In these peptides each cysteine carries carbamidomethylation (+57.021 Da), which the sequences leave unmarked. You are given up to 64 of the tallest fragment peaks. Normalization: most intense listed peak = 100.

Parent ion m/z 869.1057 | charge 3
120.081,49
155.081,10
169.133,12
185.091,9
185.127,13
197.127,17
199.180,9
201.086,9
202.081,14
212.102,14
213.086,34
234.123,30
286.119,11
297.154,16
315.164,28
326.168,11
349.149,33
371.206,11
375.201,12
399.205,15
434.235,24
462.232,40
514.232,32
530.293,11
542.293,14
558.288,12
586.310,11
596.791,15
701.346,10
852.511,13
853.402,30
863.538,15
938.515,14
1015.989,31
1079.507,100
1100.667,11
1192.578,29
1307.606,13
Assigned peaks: {"120.08": "immonium F", "155.08": "internal PG", "185.09": "internal PD-28", "185.13": "y1", "202.08": "internal SN", "213.09": "internal PD", "286.12": "internal PGM", "297.15": "b3-18", "315.16": "b3", "326.17": "internal LPD", "349.15": "internal SNF", "375.20": "internal NFL", "399.21": "internal LPGM", "434.24": "a4", "462.23": "b4", "514.23": "internal PGMID", "558.29": "b5-17", "586.31": "y5", "596.79": "y11^2+", "701.35": "y6", "853.40": "y16^2+", "1015.99": "y19^2+", "1079.51": "y10", "1192.58": "y11", "1307.61": "y12"}
Peptide candidates:
1. LSNFLPDLPGMIDLPGSHDNSSLR(+10) (0.90)
Mods: a heavy SILAC label on R24
Molecular formula: C107[13C]6H179N27[15N]4O37S
Theoretical neutral mass: 2604.2882 Da
Precursor mass error: +2.7 ppm
Protein match: Mediator of RNA polymerase II transcription subunit 19 (MED19, A0JLT2)
Observed mass: 2604.295 Da
Order taken from the database: L1-N3, P6-L8, P9-I12, P15-H18, N20-L23

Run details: The sample derives from Homo sapiens. Sample conditions: strain: HEK293T; material: nuclear extract pull-down; extract: mononucleosome pull-down, in-gel digest; bait: H2AK119ub1 mononucleosome and unmodified H2A mononucleosome mixed. Proteins were subjected to digestion with trypsin. Fragmentation by HCD; spectra measured on Q Exactive.